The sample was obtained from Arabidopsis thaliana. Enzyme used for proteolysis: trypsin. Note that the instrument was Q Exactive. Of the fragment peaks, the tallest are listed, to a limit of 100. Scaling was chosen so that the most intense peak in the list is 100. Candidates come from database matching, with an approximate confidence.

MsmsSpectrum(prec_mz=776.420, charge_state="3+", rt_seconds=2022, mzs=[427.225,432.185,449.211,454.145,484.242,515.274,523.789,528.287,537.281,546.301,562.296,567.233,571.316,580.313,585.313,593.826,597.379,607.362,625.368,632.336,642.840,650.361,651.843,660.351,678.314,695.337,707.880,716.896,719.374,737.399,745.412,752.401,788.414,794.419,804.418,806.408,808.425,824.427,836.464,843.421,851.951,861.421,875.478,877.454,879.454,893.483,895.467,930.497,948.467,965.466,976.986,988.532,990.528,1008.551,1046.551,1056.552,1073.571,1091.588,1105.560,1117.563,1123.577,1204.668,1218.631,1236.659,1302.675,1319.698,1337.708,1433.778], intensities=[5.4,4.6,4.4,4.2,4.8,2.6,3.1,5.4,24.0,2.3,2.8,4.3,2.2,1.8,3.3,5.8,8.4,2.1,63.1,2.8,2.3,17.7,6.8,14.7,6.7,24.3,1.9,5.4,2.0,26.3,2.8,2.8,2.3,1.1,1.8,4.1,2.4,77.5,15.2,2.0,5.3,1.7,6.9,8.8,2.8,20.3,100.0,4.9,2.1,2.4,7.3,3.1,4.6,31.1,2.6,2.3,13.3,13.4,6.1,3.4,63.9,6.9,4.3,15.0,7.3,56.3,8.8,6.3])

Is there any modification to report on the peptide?
Negative.

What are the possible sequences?
KGVSGPVPNGPTLDIASSLYQAR
How sure: 0.99

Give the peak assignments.
y4 = 537.281 | b12(2+) = 546.301 | y10(2+) = 562.296 | PNGPTL internal = 580.313 | b13-H2O(2+) = 593.826 | b7-H2O = 607.362 | b7 = 625.368 | y5 = 650.361 | b14-NH3(2+) = 651.843 | b14(2+) = 660.351 | b15-H2O(2+) = 707.880 | b15(2+) = 716.896 | y6 = 737.399 | y15-H2O(2+) = 794.419 | y7-H2O = 806.408 | y7 = 824.427 | b9 = 836.464 | y16-NH3(2+) = 843.421 | y16(2+) = 851.951 | b10-H2O = 875.478 | y8-H2O = 877.454 | b10 = 893.483 | y8 = 895.467 | b11 = 990.528 | y9 = 1008.551 | b12-H2O = 1073.571 | b12 = 1091.588 | y10-H2O = 1105.560 | y10 = 1123.577 | b13 = 1204.668 | y11 = 1236.659 | b14-NH3 = 1302.675 | b14 = 1319.698 | y12 = 1337.708

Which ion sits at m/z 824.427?
The peak at m/z 824.427 comes from y7, that is, the last 7 residues (SSLYQAR), charge 1+.

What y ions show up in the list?
y4, y5, y6, y7, y8, y9, y10, y11, y12 and y16.

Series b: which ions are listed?
b7, b9, b10, b11, b12, b13, b14 and b15.